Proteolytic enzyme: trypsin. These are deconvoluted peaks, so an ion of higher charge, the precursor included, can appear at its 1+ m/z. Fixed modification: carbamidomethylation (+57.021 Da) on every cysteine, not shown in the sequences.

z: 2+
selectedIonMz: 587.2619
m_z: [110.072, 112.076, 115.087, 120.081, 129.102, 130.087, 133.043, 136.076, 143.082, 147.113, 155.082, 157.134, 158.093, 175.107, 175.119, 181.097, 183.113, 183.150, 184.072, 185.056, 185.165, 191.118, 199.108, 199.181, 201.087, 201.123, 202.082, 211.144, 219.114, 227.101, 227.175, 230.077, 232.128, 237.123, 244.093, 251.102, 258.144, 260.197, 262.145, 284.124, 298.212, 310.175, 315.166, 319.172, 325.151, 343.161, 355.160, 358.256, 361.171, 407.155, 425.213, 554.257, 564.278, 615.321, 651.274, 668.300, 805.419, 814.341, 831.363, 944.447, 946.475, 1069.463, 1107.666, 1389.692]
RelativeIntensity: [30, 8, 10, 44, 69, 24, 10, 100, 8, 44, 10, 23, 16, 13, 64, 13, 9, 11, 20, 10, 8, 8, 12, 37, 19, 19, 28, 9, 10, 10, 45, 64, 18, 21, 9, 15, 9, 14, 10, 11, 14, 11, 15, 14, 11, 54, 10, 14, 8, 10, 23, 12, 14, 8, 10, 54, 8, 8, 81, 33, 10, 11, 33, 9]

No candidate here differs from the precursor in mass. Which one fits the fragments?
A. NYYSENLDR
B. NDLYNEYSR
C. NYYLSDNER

B; NDLYNEYSR. Count the b and y ions that match: 1 for A, 8 for B and 2 for C.

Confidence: almost certain
Peaks accounted for: 136.076 [imm(Y)] | 831.363 [y6] | 230.077 [b2] | 175.119 [y1] | 343.161 [b3] | 668.300 [y5] | 944.447 [y7] | 202.082 [a2] | 425.213 [y3] | 158.093 [y1-NH3] | 315.166 [a3] | 251.102 [int. YS] | 554.257 [y4] | 325.151 [b3-H2O] | 651.274 [y5-NH3] | 407.155 [int. YNE] | 244.093 [int. NE] | 814.341 [y6-NH3]